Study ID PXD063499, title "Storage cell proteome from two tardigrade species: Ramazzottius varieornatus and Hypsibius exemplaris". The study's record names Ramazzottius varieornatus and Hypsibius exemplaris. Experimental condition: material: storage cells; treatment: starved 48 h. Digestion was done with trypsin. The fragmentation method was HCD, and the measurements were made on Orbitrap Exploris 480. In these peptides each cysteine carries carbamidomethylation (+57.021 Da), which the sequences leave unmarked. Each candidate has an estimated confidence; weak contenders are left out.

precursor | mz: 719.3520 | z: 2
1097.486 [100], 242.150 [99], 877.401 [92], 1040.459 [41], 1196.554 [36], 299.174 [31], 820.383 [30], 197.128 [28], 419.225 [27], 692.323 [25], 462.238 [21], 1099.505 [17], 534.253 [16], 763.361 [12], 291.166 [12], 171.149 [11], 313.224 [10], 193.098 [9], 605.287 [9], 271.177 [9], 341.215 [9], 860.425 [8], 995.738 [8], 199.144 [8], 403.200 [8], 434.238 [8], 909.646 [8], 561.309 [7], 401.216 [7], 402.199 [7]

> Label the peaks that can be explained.
291.166 is y3 +GSK; 419.225 is y4 +Q; 534.253 is y5 +D; 605.287 is y6 +A; 692.323 is y7 +S; 763.361 is y8 +A; 820.383 is y9 +G; 877.401 is y10 +G; 1040.459 is y11 +Y; 1097.486 is y12 +G; 1196.554 is y13 +V; 242.150 is b3 +AAV; 341.215 is b4 +V; 561.309 is b6 +GY; 401.216 is y4-H2O; 402.199 is y4-NH3; 313.224 is a4; 171.149 is int. VV-CO; 199.144 is int. VV

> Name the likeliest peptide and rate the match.
AAVVGYGGASADQGSK
Probability: 99%

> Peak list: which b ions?
b3, b4 and b6.

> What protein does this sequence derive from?
Uncharacterized protein (BV898_04251, A0A1W0X2G6, Hypsibius exemplaris), residues 591 to 606.

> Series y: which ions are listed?
y3, y4, y5, y6, y7, y8, y9, y10, y11, y12 and y13.

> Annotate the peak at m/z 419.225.
Ion: y4. m/z: 419.225. Corresponds to the last 4 residues (QGSK), charge 1+.